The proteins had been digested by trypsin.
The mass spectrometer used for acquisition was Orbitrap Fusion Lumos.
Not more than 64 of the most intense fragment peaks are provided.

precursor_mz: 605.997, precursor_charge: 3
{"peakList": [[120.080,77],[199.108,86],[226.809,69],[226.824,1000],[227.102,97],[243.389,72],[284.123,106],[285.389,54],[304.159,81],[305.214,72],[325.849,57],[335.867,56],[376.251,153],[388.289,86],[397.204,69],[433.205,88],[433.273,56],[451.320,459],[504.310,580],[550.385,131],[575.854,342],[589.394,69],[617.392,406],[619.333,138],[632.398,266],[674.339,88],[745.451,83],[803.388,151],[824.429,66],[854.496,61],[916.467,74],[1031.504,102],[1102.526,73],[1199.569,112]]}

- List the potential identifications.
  {"[TMTpro]-AGALPAS[Formyl]LEQLEER": "90%"}

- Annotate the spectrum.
    504.310 b(3)
  617.392 b(4)
  376.251 b(1)
  803.388 y(6)
  1199.569 y(10)
  284.123 internal PAS[Formyl]
  1031.504 y(8)
  674.339 y(5)
  433.205 y(3)
  304.159 y(2)
  916.467 y(7)
  1102.526 y(9)
  305.214 cleaved tag
  589.394 a(4)
  433.273 b(2)